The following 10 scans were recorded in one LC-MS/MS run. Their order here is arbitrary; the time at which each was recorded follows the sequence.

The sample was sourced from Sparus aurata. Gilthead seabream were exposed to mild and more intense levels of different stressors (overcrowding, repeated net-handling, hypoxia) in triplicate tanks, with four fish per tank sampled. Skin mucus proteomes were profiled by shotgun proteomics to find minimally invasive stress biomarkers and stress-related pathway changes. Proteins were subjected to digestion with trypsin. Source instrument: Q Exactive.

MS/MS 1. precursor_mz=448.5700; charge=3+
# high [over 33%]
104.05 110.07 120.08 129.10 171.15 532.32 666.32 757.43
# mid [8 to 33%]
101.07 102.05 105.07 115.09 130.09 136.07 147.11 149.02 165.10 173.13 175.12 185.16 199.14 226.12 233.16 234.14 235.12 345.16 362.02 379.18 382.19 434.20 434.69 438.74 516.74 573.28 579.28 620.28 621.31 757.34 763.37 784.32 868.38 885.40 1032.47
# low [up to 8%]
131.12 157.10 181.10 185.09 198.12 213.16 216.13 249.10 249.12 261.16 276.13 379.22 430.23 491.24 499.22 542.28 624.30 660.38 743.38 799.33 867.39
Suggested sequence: VVIFQHEQESK, probability 0.99
Identified fragments: 101.07 Q immonium | 102.05 E immonium | 110.07 H immonium | 120.08 F immonium | 129.10 y1-H2O | 130.09 y1-NH3 | 147.11 y1 | 171.15 a2 | 185.16 int(VI-CO) | 199.14 b2 | 213.16 int(VI) | 216.13 y2-H2O | 233.16 int(IF-CO) | 234.14 y2 | 261.16 int(IF) | 276.13 int(FQ) | 379.18 y6(2+) | 434.20 y7-H2O(2+) | 434.69 y7-NH3(2+) | 491.24 y4 | 516.74 y8(2+) | 573.28 y9(2+) | 620.28 y5 | 757.34 y6 | 867.39 y7-H2O | 868.38 y7-NH3 | 885.40 y7 | 1032.47 y8
Recorded at 31.9 min

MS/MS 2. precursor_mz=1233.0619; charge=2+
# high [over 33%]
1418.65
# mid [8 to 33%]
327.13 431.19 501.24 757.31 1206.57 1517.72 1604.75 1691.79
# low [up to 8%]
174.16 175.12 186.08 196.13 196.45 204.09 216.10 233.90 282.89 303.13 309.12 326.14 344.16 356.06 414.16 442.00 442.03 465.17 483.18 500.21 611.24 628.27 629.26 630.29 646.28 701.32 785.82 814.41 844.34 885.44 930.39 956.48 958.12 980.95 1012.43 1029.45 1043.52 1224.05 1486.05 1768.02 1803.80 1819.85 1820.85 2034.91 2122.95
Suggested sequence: QSQSSQQSSVPDYSAALAEYYR, probability 0.99
Identified fragments: 175.12 y1 | 216.10 b2 | 303.13 int(SQS) | 326.14 b3-H2O | 327.13 b3-NH3 | 344.16 b3 | 414.16 b4-NH3 | 431.19 b4 | 500.21 b5-H2O | 501.24 y3 | 628.27 b6-H2O | 629.26 b6-NH3 | 630.29 y4 | 646.28 b6 | 701.32 y5 | 757.31 b7-NH3 | 814.41 y6 | 844.34 b8-NH3 | 885.44 y7 | 930.39 b9-H2O | 956.48 y8 | 1029.45 b10-H2O | 1043.52 y9 | 1206.57 y10 | 1224.05 precursor-H2O(2+) | 1418.65 y12 | 1517.72 y13 | 1604.75 y14 | 1691.79 y15 | 1819.85 y16 | 1820.85 y16 isotope
Recorded at 112.3 min

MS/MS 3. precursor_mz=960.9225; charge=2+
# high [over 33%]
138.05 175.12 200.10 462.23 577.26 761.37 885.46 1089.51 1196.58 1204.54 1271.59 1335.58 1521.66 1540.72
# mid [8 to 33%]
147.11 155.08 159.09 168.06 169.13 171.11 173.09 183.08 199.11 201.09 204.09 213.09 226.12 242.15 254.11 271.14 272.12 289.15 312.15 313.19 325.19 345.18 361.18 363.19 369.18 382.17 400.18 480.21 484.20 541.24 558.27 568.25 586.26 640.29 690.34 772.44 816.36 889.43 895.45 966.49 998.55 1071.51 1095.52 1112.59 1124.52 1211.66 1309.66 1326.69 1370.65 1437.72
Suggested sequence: EAAQWMDEAQALDTADR, probability 0.99
Identified fragments: 159.09 W immonium | 173.09 a2 | 175.12 y1 | 183.08 b2-H2O | 200.10 int(AQ) | 201.09 b2 | 254.11 b3-H2O | 271.14 int(AAQ) | 272.12 b3 | 313.19 int(QAL) | 361.18 y3 | 382.17 b4-H2O | 400.18 b4 | 462.23 y4 | 558.27 a5 | 568.25 b5-H2O | 577.26 y5 | 586.26 b5 | 690.34 y6 | 761.37 y7 | 816.36 y14-H2O(2+) | 889.43 y8 | 1071.51 y10-H2O | 1089.51 y10 | 1204.54 y11 | 1335.58 y12 | 1521.66 y13
Recorded at 108.6 min

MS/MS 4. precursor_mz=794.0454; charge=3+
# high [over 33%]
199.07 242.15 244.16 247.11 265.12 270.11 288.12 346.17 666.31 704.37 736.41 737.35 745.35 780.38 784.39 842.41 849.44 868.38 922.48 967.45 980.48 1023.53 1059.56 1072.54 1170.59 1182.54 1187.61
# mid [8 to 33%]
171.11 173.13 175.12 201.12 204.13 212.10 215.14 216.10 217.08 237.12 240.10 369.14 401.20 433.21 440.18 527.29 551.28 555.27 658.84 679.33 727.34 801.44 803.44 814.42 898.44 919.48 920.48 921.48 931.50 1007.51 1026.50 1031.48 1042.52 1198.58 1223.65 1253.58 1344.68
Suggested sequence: QRLEQENQTASQVMADFQEK, probability 0.99
Identified fragments: 527.29 b4 | 551.28 y4 | 555.27 b9-H2O(2+) | 666.31 y5 | 737.35 y6 | 784.39 b6 | 868.38 y7 | 898.44 b7 | 967.45 y8 | 1026.50 b8 | 1170.59 a10 | 1182.54 y10 | 1198.58 b10 | 1253.58 y11
Likely interfering peptide: DTAIQQQVANLQMK [z=2] - 217.08 b2 | 288.12 b3 | 401.20 b4 | 704.37 y6 | 803.44 y7 | 931.50 y8 | 1059.56 y9 | 1187.61 y10
Recorded at 89.4 min

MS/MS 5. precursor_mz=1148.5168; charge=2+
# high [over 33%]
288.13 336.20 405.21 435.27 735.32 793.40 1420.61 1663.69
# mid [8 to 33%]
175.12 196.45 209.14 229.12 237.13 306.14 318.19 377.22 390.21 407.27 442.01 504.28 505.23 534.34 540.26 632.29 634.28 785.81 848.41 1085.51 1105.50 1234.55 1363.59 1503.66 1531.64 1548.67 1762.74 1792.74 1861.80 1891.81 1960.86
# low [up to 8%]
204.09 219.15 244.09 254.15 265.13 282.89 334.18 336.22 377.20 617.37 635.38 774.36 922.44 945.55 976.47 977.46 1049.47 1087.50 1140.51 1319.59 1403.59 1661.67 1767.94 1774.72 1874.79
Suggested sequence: ASFVVEDQGEEEQLTEDQSR, probability 0.99
Identified fragments: 175.12 y1 | 229.12 int(VE) | 244.09 int(DQ) | 288.13 b3-H2O | 306.14 b3 | 334.18 int(SFV) | 390.21 y3 | 405.21 b4 | 504.28 b5 | 505.23 y4 | 634.28 y5 | 735.32 y6 | 848.41 y7 | 976.47 y8 | 1087.50 y9-H2O | 1105.50 y9 | 1234.55 y10 | 1363.59 y11 | 1403.59 y12-NH3 | 1420.61 y12 | 1531.64 y13-NH3 | 1548.67 y13 | 1663.69 y14 | 1774.72 y15-H2O | 1792.74 y15 | 1874.79 y16-NH3 | 1891.81 y16
Likely interfering peptide: VVHVVTSEMDNYEPGVYTEK [z=2] - 336.20 b3 | 435.27 b4 | 534.34 b5 | 540.26 y4 | 635.38 b6 | 793.40 y7 | 922.44 y8 | 1085.51 y9 | 1503.66 b13 | 1762.74 y15 | 1861.80 y16
Recorded at 82.1 min

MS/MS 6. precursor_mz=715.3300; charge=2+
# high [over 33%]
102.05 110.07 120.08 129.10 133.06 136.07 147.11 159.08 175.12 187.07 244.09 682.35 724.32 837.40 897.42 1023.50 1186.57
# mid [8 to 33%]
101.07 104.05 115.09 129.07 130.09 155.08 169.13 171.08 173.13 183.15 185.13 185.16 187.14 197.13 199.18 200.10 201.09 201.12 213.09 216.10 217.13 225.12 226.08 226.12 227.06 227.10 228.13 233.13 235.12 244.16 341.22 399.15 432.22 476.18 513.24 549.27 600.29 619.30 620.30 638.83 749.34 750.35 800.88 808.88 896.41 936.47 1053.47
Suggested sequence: DQYSVIYEAGER, probability 0.99
Identified fragments: 101.07 Q immonium | 102.05 E immonium | 136.07 Y immonium | 175.12 y1 | 216.10 a2 | 226.08 b2-H2O | 227.06 b2-NH3 | 244.09 b2 | 432.22 y4 | 476.18 b4-H2O | 724.32 y6 | 837.40 y7 | 936.47 y8 | 1023.50 y9 | 1186.57 y10
Recorded at 77.6 min

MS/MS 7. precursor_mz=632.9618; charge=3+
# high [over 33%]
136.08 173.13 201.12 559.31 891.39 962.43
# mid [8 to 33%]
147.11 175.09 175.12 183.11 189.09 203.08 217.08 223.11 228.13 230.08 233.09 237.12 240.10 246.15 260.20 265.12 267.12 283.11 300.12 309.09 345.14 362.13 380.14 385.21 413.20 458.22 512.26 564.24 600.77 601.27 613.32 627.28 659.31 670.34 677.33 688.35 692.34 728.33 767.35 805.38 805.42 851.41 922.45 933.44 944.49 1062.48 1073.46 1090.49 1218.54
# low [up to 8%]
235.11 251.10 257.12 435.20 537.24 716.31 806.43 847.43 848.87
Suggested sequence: VTYSEVQQAYTDHEAR, probability 0.99
Identified fragments: 136.08 Y immonium | 173.13 a2 | 175.12 y1 | 183.11 b2-H2O | 201.12 b2 | 223.11 int(YS-CO) | 228.13 int(VQ) | 233.09 int(YS-H2O) | 235.11 int(AY) | 237.12 int(TY-CO) | 246.15 y2 | 251.10 int(YS) | 257.12 int(QQ) | 265.12 int(TY) | 362.13 int(YSE-H2O) | 380.14 int(YSE) | 512.26 y4 | 537.24 y9-NH3(2+) | 600.77 y10-H2O(2+) | 601.27 y10-NH3(2+) | 627.28 y5 | 659.31 y11(2+) | 728.33 y6 | 767.35 y13(2+) | 848.87 y14(2+) | 891.39 y7 | 962.43 y8 | 1073.46 y9-NH3 | 1090.49 y9 | 1218.54 y10
Likely interfering peptide: SEQLLTAMQNK [z=2] - 147.11 y1 | 217.08 b2 | 345.14 b3 | 458.22 b4 | 692.34 y6 | 805.42 y7
Recorded at 57.6 min

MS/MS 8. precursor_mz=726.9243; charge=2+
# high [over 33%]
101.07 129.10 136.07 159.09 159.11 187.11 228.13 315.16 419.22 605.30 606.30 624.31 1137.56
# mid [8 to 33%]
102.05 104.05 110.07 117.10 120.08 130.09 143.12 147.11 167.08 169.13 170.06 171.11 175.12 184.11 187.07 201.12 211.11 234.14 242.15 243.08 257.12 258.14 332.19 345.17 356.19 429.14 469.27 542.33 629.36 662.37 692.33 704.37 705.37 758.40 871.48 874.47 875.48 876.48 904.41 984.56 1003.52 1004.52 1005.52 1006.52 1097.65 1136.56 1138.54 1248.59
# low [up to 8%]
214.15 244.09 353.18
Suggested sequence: VQQLILESPLGQK, probability 0.99
Identified fragments: 101.07 Q immonium | 102.05 E immonium | 129.10 y1-H2O | 130.09 y1-NH3 | 147.11 y1 | 211.11 b2-NH3 | 228.13 b2 | 258.14 y2-NH3 | 315.16 y3-NH3 | 332.19 y3 | 356.19 b3 | 469.27 b4 | 542.33 y5 | 629.36 y6 | 758.40 y7 | 871.48 y8 | 984.56 y9 | 1097.65 y10
Recorded at 94.6 min

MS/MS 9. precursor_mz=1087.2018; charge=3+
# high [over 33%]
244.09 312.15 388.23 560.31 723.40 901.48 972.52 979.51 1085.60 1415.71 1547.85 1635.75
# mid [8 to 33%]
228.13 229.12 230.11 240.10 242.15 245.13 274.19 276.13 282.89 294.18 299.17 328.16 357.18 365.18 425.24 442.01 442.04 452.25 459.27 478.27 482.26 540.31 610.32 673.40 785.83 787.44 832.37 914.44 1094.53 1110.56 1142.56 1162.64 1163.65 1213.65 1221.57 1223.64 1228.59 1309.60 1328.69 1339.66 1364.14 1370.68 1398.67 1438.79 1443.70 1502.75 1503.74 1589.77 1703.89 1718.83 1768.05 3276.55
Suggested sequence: DPVIGQLQQMIDGFQSSSDQLANNITANVR, probability 0.99
Identified fragments: 228.13 int(NI) | 229.12 int(ID) | 242.15 int(QL) | 244.09 int(DQ) | 274.19 y2 | 276.13 int(FQ) | 299.17 int(IGQ) | 312.15 b3 | 357.18 int(DQL) | 388.23 y3 | 425.24 b4 | 459.27 y4 | 482.26 b5 | 560.31 y5 | 610.32 b6 | 673.40 y6 | 723.40 b7 | 787.44 y7 | 901.48 y8 | 972.52 y9 | 979.51 b9 | 1085.60 y10 | 1110.56 b10 | 1213.65 y11 | 1223.64 b11 | 1328.69 y12 | 1415.71 y13 | 1502.75 y14 | 1503.74 y14 isotope | 1589.77 y15
Recorded at 151.6 min

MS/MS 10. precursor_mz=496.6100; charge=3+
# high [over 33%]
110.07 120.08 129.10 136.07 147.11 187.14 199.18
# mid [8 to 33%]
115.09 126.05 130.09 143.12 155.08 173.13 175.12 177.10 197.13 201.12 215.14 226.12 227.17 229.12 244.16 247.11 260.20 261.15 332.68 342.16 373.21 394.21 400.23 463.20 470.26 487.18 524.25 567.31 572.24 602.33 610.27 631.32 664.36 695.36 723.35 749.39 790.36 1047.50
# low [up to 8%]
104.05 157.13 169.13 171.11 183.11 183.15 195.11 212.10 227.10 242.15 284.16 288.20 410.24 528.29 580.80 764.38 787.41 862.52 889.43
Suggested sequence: LLTISAVEERDGGK, probability 0.90
Identified fragments: 129.10 y1-H2O | 130.09 y1-NH3 | 147.11 y1 | 199.18 a2 | 227.17 b2 | 261.15 y3 | 373.21 int(TISA) | 524.25 y10(2+) | 580.80 y11(2+) | 631.32 y12(2+) | 790.36 y7 | 889.43 y8 | 1047.50 y10
Recorded at 59.1 min